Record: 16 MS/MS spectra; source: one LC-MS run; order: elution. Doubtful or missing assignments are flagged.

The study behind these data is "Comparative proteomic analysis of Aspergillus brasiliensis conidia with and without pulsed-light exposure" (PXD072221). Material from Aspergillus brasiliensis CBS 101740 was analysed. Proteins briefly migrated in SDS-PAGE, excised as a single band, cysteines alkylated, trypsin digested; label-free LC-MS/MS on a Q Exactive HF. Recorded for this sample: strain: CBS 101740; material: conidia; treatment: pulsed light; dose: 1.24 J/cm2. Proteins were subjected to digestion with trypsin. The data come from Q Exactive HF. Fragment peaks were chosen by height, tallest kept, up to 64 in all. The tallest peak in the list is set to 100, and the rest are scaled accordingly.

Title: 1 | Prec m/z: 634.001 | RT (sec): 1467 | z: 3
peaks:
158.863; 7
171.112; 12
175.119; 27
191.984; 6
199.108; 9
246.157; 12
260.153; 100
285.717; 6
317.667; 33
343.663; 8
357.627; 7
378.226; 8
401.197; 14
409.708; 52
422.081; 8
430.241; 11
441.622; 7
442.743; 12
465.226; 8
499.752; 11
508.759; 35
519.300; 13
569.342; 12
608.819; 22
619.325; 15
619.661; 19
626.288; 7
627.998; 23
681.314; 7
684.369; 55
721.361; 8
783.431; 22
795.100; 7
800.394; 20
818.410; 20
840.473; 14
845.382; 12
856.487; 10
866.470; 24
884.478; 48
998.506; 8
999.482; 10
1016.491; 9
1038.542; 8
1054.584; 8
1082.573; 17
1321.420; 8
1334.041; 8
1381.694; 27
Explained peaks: y1 +R at 175.119; y4 +STR at 519.300; y4++ at 260.153; y5++ +D at 317.667; y6 +S at 721.361; y7 +P at 818.410; y7++ at 409.708; y9++ +PT at 508.759; y11++ +VT at 608.819; b2 +IG at 171.112; b5 +RIE at 569.342; b6 +D at 684.369; b7 +V at 783.431; b8 +T at 884.478; b8++ at 442.743; b10 +PT at 1082.573; b13 +PSD at 1381.694; y7-H2O at 800.394; y7-NH3++ at 401.197; y9-H2O at 998.506; y9-NH3 at 999.482; y9-H2O++ at 499.752; b8-H2O at 866.470; a8 at 856.487; a10 at 1054.584; precursor-H2O+++ at 627.998; int TP at 199.108
Ranked matches:
- IGRIEDVTPTPSDSTRR: 99%
Elemental formula: C78H134N26O29
Bond coverage: 10 of 16
Protein match: 40S ribosomal protein S14 (ASPBRDRAFT_38605, A0A1L9UWW5)

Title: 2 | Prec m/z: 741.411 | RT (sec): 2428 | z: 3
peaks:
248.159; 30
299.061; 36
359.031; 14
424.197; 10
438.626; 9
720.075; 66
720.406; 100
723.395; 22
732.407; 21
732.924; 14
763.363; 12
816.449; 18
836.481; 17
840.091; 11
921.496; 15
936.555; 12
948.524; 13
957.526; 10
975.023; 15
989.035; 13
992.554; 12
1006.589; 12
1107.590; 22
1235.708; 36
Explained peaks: b6 at 723.395; b7 +I at 836.481; b9 +VG at 992.554; b10 +D at 1107.590; b13++ +ISR at 732.407; b15++ +PA at 816.449; b18++ +PM(ox)T at 989.035; precursor-CH4SO+++ at 720.075; precursor-CH4SO+++ isotope at 720.406
Ranked matches:
- C(cam)VRPPIIVGDISRPAPM(ox)TVK: 90%
Elemental formula: C97H168N28O27S2
Bond coverage: 7 of 19
Protein match: 5-methyltetrahydropteroyltriglutamate--homocysteine S-methyltransferase (ASPBRDRAFT_31046, A0A1L9UI03)

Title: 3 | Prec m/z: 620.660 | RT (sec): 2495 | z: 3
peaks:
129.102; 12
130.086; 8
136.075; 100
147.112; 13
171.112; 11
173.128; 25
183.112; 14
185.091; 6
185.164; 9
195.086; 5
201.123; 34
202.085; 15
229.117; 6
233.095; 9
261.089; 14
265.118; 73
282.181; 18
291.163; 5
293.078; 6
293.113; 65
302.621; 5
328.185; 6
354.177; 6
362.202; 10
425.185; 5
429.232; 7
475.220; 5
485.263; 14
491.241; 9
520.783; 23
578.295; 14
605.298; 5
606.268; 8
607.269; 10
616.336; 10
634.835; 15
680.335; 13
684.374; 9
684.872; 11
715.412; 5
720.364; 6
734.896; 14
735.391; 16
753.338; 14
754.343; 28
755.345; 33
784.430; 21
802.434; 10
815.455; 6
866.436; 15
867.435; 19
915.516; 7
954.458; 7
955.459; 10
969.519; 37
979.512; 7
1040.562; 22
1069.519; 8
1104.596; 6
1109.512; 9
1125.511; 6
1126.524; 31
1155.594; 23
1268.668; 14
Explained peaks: y1 +K at 147.112; y6 at 815.455; y8 +PG at 969.519; y8++ at 485.263; y9 +A at 1040.562; y9++ at 520.783; y10 +D at 1155.594; y10++ at 578.295; y11 +I at 1268.668; y11++ at 634.835; y12++ +V at 684.374; y13++ +T at 734.896; y14++ +V at 784.430; b2 +YE at 293.113; y1-H2O at 129.102; y1-NH3 at 130.086; b4-H2O at 475.220; a2 at 265.118; int VT-CO at 173.128; int VT-H2O at 183.112; int GH at 195.086; int VT at 201.123; int EV at 229.117; int VID at 328.185; int EVTV at 429.232; imm Y at 136.075; y12++ isotope at 684.872
Ranked matches:
- YEVTVIDAPGHRDFIK: 99%
Elemental formula: C85H130N22O25
Bond coverage: 9 of 15
Protein match: Elongation factor 1-alpha (ASPBRDRAFT_180763, A0A1L9UG37)
Likely also present: IGNSLFDEAGSK, charge 2, m/z 619.31; its peaks: b2 at 171.112; y3 at 291.163; y4 at 362.202; y5 at 491.241; y6 at 606.268; y7 at 753.338

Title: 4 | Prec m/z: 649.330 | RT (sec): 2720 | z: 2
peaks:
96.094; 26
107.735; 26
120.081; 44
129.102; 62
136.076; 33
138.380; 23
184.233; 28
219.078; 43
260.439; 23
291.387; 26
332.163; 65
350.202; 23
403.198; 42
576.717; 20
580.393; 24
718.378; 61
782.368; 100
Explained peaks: y6 at 782.368; b3 +LAM(ox) at 332.163; b4 +A at 403.198; y1-H2O at 129.102; y6-CH4SO at 718.378; imm Y at 136.076
Ranked matches:
- LAM(ox)AIPDM(ox)YIK: 90%
Elemental formula: C58H96N12O17S2
Bond coverage: 3 of 10
Protein match: 1,4-alpha-glucan-branching enzyme (ASPBRDRAFT_165825, A0A1L9UZT2)

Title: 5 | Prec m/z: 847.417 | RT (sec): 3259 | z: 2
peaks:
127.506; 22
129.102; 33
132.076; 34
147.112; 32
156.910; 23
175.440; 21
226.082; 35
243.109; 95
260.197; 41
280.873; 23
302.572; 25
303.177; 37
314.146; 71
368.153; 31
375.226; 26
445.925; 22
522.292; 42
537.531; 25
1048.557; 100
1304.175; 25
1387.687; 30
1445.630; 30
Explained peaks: y1 +K at 147.112; y2 +I at 260.197; y3 +D at 375.226; y4 +F at 522.292; y9 at 1048.557; b2 +NQ at 243.109; b3 +A at 314.146; y1-H2O at 129.102; b2-NH3 at 226.082; b4-NH3 at 368.153
Ranked matches:
- NQAAM(ox)NPTNTIFDIK: 99%
Elemental formula: C72H116N20O25S
Bond coverage: 7 of 14
Protein match: Endoplasmic reticulum chaperone BIP (ASPBRDRAFT_42852, A0A1L9UIM5)

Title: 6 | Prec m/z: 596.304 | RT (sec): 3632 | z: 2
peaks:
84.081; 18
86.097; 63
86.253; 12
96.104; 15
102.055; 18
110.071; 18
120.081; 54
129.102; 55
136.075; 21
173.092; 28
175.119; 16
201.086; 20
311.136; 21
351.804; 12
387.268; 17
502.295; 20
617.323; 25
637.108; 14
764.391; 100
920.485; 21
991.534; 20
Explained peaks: y1 +R at 175.119; y3 +LV at 387.268; y4 +D at 502.295; y5 +D at 617.323; y6 +F at 764.391; y8 +GV at 920.485; y9 +A at 991.534; b2 +EA at 201.086; b4-H2O at 311.136; a1 at 102.055; a2 at 173.092; imm L/I at 86.097; imm F at 120.081
Ranked matches:
- EAAGVFDDLVR: 99%
Elemental formula: C52H82N14O18
Bond coverage: 7 of 10
Protein match: cystathionine gamma-lyase (ASPBRDRAFT_195732, A0A1L9UIR6)

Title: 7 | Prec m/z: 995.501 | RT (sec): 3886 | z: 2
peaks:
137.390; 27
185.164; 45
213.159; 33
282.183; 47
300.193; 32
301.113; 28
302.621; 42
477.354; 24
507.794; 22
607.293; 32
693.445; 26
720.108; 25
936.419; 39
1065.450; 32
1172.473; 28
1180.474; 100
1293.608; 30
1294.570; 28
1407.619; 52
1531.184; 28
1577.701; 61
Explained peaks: y5 at 607.293; y8 +EAE at 936.419; y9 +E at 1065.450; y10 +D at 1180.474; y12 +NI at 1407.619; y14 +GL at 1577.701; b2 +LV at 213.159; b3 +S at 300.193; b3-H2O at 282.183; a2 at 185.164
Ranked matches:
- LVSLGLNIDEEAETTEEK: 90%
Elemental formula: C84H140N20O35
Bond coverage: 8 of 17
Protein match: Histidine kinase/HSP90-like ATPase domain-containing protein (ASPBRDRAFT_131464, A0A1L9UCE4)

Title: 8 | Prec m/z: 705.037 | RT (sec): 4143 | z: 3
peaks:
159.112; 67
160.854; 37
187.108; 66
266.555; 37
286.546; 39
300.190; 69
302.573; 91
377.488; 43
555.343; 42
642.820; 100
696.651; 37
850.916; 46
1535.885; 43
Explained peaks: y12++ at 642.820; y16++ at 850.916; b2 +SV at 187.108; b3 +L at 300.190; a2 at 159.112
Ranked matches:
- SVLLISTDPAHNLSDAFGQK: 60%

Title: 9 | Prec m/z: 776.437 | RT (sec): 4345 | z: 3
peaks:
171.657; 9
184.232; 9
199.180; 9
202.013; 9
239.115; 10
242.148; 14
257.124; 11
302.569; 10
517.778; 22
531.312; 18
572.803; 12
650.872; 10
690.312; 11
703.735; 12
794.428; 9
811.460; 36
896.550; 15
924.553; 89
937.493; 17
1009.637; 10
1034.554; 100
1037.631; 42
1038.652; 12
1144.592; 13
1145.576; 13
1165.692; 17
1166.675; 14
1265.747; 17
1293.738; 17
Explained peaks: y5 at 531.312; y9 at 937.493; y10 +P at 1034.554; y10++ at 517.778; b7 at 811.460; b8 +L at 924.553; b9 +L at 1037.631; b10 +Q at 1165.692; b11 +Q at 1293.738; y11-H2O at 1144.592; y11-NH3 at 1145.576; y11-H2O++ at 572.803; b7-NH3 at 794.428; a2 at 199.180; a8 at 896.550; a9 at 1009.637; a11 at 1265.747; int LQ at 242.148; int QQ at 257.124
Ranked matches:
- LLREELGLLQQPGSYVGEVVK: 90%
Elemental formula: C105H175N27O32
Bond coverage: 7 of 20
Protein match: 26S proteasome regulatory subunit 8 homolog (ASPBRDRAFT_114682, A0A1L9UYZ9)

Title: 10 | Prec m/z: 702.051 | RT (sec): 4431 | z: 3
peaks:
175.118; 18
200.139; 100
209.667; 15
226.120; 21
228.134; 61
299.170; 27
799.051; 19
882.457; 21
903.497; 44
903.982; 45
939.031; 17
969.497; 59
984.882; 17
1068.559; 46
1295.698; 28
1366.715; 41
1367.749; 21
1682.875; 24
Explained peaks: y1 +R at 175.118; y7 at 882.457; y8 +S at 969.497; y9 +V at 1068.559; y11 +NL at 1295.698; y12 +A at 1366.715; y16++ at 903.497; b2 +NI at 228.134; b3 +A at 299.170; a2 at 200.139; int PQ at 226.120
Ranked matches:
- NIAPQTLANLVSSSLYEKR: 90%
Elemental formula: C92H154N26O30
Bond coverage: 8 of 18
Protein match: Proteasome subunit beta (ASPBRDRAFT_31041, A0A1L9UI90)

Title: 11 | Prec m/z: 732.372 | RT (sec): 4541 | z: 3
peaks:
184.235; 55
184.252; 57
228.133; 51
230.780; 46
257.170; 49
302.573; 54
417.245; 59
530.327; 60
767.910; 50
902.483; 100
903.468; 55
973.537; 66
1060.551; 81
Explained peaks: y4 at 417.245; y5 +L at 530.327; y9 at 902.483; y10 +A at 973.537; y11 +S at 1060.551; int VQ at 228.133
Ranked matches:
- ATVQDFLVNM(ox)SASADVLAQAK: 90%
Elemental formula: C94H155N25O33S
Bond coverage: 5 of 20
Protein match: Cytochrome b-c1 complex subunit Rieske, mitochondrial (ASPBRDRAFT_114846, A0A1L9UZM5)

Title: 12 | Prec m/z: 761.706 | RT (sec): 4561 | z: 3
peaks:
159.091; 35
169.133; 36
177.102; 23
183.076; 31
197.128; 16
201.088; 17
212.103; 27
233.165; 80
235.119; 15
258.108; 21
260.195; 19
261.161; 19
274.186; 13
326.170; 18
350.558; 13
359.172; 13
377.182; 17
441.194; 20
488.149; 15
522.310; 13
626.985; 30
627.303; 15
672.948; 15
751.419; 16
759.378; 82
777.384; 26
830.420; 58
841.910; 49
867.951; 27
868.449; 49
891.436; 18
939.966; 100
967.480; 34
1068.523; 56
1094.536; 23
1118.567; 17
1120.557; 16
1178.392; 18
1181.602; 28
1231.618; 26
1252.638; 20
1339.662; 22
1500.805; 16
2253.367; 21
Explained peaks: y7 at 759.378; y8 +A at 830.420; y9 +H at 967.480; y10 +T at 1068.523; y11 +I at 1181.602; y12 +A at 1252.638; y13 +S at 1339.662; y15++ +DV at 777.384; y16++ +E at 841.910; y17++ +V at 891.436; y18++ +P at 939.966; b2 +EA at 201.088; b3 +G at 258.108; b2-H2O at 183.076; int PV-CO at 169.133; int PV at 197.128; int PVE at 326.170; int MLGG at 359.172; int PVED at 441.194
Ranked matches:
- EAGFPVEDVSAITHAPEMLGGR: 99%
Elemental formula: C99H155N27O33S
Bond coverage: 13 of 21
Protein match: MGS-like domain-containing protein (ASPBRDRAFT_44222, A0A1L9UI06)

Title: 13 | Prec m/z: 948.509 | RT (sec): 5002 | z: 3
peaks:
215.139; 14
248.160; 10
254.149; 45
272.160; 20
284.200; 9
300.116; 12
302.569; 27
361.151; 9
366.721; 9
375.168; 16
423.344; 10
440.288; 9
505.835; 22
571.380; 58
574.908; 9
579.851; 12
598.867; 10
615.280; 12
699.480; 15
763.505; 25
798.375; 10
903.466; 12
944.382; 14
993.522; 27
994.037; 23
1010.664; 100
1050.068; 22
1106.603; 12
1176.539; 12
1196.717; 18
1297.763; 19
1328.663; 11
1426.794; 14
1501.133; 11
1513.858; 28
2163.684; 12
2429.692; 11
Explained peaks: y2 +TK at 248.160; y5 +PLI at 571.380; y6 +K at 699.480; y9 +PTL at 1010.664; y9++ at 505.835; y10 +W at 1196.717; y10++ at 598.867; y11 +T at 1297.763; y13 +SE at 1513.858; y18++ at 993.522; y19++ +L at 1050.068; y20++ +L at 1106.603; b3 +GTI at 272.160; b3-H2O at 254.149; b6-NH3 at 615.280; int TI at 215.139; int VM(ox)N at 361.151; int M(ox)NL at 375.168; int PTLK at 440.288
Ranked matches:
- GTIVM(ox)NLLSDAAQSETWPTLKPLITK: 90%
Elemental formula: C127H211N31O40S
Bond coverage: 11 of 25
Protein match: Ketol-acid reductoisomerase, mitochondrial (ASPBRDRAFT_45871, A0A1L9UCW8)

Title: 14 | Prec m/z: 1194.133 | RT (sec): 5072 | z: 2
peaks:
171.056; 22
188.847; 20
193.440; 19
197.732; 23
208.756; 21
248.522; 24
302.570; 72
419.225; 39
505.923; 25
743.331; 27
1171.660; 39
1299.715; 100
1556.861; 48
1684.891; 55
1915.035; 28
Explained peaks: y5 at 419.225; y12 at 1171.660; y14 +GA at 1299.715; y17 +GSI at 1556.861; y19 +GA at 1684.891; b8-NH3 at 743.331
Ranked matches:
- NVLM(ox)TGAGAGSIGAEVLQGLISGGAK: 60%

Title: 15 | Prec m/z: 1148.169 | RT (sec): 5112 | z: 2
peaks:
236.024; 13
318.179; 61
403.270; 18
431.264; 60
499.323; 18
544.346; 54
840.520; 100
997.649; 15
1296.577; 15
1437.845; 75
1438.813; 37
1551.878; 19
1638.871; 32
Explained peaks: y8 at 840.520; y14 at 1437.845; y15 +N at 1551.878; b3 +AFV at 318.179; b4 +L at 431.264; b5 +I at 544.346; b14-NH3 at 1438.813; a4 at 403.270
Ranked matches:
- AFVLIISNPVNSTVPIAAEVLK: 90%
Elemental formula: C107H179N25O30
Bond coverage: 6 of 21
Protein match: malate dehydrogenase (ASPBRDRAFT_67945, A0A1L9UC22)

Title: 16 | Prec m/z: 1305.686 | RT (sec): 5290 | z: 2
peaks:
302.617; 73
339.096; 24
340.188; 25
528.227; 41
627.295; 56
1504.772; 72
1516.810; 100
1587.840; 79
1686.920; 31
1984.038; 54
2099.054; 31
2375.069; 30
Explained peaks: y14 at 1516.810; y15 +A at 1587.840; y16 +V at 1686.920; y19 +PAE at 1984.038; y20 +D at 2099.054; b6 at 627.295
Ranked matches:
- VPSDLDPAEVAPLLC(cam)AGVTVFNGIR: 60%